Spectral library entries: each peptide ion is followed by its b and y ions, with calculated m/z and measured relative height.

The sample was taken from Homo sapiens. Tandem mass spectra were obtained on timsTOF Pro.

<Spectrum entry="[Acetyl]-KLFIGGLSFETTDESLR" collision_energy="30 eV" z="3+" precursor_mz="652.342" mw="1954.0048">
<productMz>1184.543 1134.619 1097.511 1005.577 950.443 858.508 836.415 821.400 771.476 720.352 658.392 619.305 618.337 601.371 567.813 549.259 544.349 504.278 431.265 429.758 411.204 386.242 375.235 288.203 284.197</productMz>
<i>4 7 4 14 11 35 18 40 24 100 41 78 46 8 18 31 24 85 34 29 19 32 19 32 10</i>
<ann>"y10" "b10" "y9" "b9" "y8" "b8" "y15^2+" "y7" "b7" "y6" "b6" "y5" "b11^2+" "b5" "b10^2+" "y9^2+" "b4" "y4" "b3" "b8^2+" "y7^2+" "b7^2+" "y3" "y2" "b2"</ann>
</Spectrum>

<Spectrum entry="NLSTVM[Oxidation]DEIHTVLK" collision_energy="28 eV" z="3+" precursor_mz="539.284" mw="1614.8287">
<productMz>1101.561 954.525 839.499 751.400 710.456 694.858 651.342 600.818 597.372 551.284 460.313 359.265 355.732 260.197</productMz>
<i>66 100 33 61 74 35 43 63 79 89 50 50 51 12</i>
<ann>"y9" "y8" "y7" "y13^2+" "y6" "y12^2+" "y11^2+" "y10^2+" "y5" "y9^2+" "y4" "y3" "y6^2+" "y2"</ann>
</Spectrum>

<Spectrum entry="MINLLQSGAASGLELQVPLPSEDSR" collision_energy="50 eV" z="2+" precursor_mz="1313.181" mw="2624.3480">
<productMz>1697.870 1143.583 999.529 999.511 928.492 857.455 800.433 359.175</productMz>
<i>49 82 100 38 20 77 69 34</i>
<ann>"y16" "b12" "b10" "y9" "b9" "b8" "b7" "b3"</ann>
</Spectrum>

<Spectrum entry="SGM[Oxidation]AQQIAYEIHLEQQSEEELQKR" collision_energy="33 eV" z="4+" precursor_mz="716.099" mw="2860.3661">
<productMz>1516.760 1274.634 1186.098 1146.575 1122.069 1095.478 1065.527 1030.473 1030.008 1018.516 966.435 948.477 931.484 883.955 858.406 827.413 802.442 758.884 732.334 702.342 673.399 673.314 637.820 619.250 573.791 544.357 509.762 491.192 466.246 431.272 401.725 363.133 292.096</productMz>
<i>9 48 49 35 38 7 65 43 43 16 23 45 7 46 7 67 28 57 49 69 54 62 63 43 76 16 7 42 65 50 100 55 46</i>
<ann>"y12" "y10" "y19^2+" "y9" "y18^2+" "b10" "y17^2+" "b18^2+" "y16^2+" "y8" "b9" "y15^2+" "y7" "y14^2+" "b15^2+" "y13^2+" "y6" "y12^2+" "b7" "y11^2+" "y5" "b12^2+" "y10^2+" "b6" "y9^2+" "y4" "y8^2+" "b5" "y7^2+" "y3" "y6^2+" "b4" "b3"</ann>
</Spectrum>

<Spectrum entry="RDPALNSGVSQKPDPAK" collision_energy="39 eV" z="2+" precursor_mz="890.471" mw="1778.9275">
<productMz>1465.739 1253.660 910.474 870.468 811.406 655.377 527.282 315.203 272.135</productMz>
<i>40 36 69 66 24 25 72 100 41</i>
<ann>"b14" "b12" "b9" "y8" "b8" "y6" "y5" "y3" "b2"</ann>
</Spectrum>

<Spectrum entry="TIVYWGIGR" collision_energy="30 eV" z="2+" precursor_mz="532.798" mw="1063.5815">
<productMz>850.457 833.456 751.389 588.325 402.246 314.207 215.139</productMz>
<i>51 42 81 98 71 100 75</i>
<ann>"y7" "b7" "y6" "y5" "y4" "b3" "b2"</ann>
</Spectrum>

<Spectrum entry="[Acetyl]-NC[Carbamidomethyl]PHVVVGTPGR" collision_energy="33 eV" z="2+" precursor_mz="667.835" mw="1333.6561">
<productMz>1006.477 848.408 749.340 685.399 650.271 586.331 487.262 430.241 329.193</productMz>
<i>33 21 63 92 84 100 38 38 72</i>
<ann>"b9" "b7" "b6" "y7" "b5" "y6" "y5" "y4" "y3"</ann>
</Spectrum>

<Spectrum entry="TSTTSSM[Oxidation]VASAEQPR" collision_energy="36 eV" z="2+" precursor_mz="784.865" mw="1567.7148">
<productMz>1380.642 1279.595 1091.515 1004.483 882.387 857.448 758.379 712.282 687.342 600.310 529.273 400.230 272.172</productMz>
<i>59 24 36 25 54 28 66 76 15 82 50 62 100</i>
<ann>"y13" "y12" "y10" "y9" "b9" "y8" "y7" "b7" "y6" "y5" "y4" "y3" "y2"</ann>
</Spectrum>

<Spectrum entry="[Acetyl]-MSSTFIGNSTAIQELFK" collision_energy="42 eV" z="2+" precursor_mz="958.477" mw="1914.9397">
<productMz>1568.832 1320.716 1207.632 1150.610 1036.567 967.419 949.535 848.488 777.451 766.344 709.323 664.366 596.238 536.308 449.170 407.265 348.122 294.181 261.090</productMz>
<i>35 48 41 44 43 20 47 22 43 46 62 54 66 100 68 67 47 63 65</i>
<ann>"y14" "y12" "y11" "y10" "y9" "b9" "y8" "y7" "y6" "b7" "b6" "y5" "b5" "y4" "b4" "y3" "b3" "y2" "b2"</ann>
</Spectrum>

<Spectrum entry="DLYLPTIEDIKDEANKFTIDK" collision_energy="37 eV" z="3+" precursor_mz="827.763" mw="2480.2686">
<productMz>1308.679 1180.584 1127.086 1110.575 1045.554 989.012 945.493 940.486 889.962 833.420 711.385 623.340 602.318 533.282 505.266 476.271 392.182 375.224 262.140 229.118</productMz>
<i>28 35 62 17 63 100 48 54 33 45 34 43 36 35 65 18 83 61 53 58</i>
<ann>"y11" "y10" "y19^2+" "b19^2+" "y18^2+" "y17^2+" "b8" "y16^2+" "y15^2+" "y14^2+" "y12^2+" "y5" "b5" "y9^2+" "b4" "y4" "b3" "y3" "y2" "b2"</ann>
</Spectrum>

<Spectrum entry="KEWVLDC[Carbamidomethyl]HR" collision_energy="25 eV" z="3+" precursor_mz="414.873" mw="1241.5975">
<productMz>985.467 931.434 799.388 700.320 656.377 587.235 543.293 493.237 472.209 466.221 444.224 400.198 350.663 312.178</productMz>
<i>3 6 33 100 19 97 20 23 62 4 24 19 30 17</i>
<ann>"y7" "b7" "y6" "y5" "b5" "y4" "b4" "y7^2+" "y3" "b7^2+" "b3" "y6^2+" "y5^2+" "y2"</ann>
</Spectrum>

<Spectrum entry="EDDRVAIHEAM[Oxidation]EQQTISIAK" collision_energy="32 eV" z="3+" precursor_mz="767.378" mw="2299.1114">
<productMz>1364.673 1235.630 1164.593 1136.533 1077.510 1017.557 985.450 936.453 892.964 888.515 885.392 843.430 834.868 799.394 770.838 760.456 751.369 706.809 686.310 642.288 632.398 618.319 568.770 533.252 531.350 468.730 418.266 331.234</productMz>
<i>24 14 16 14 34 25 44 7 58 6 50 15 45 33 39 14 13 32 100 39 25 46 37 40 65 44 31 41</i>
<ann>"y12" "y11" "y10" "b10" "b19^2+" "y9" "b17^2+" "b8" "y16^2+" "y8" "b15^2+" "y15^2+" "b14^2+" "b7" "b13^2+" "y7" "y13^2+" "b12^2+" "b6" "b11^2+" "y6" "y11^2+" "b10^2+" "b9^2+" "y5" "b8^2+" "y4" "y3"</ann>
</Spectrum>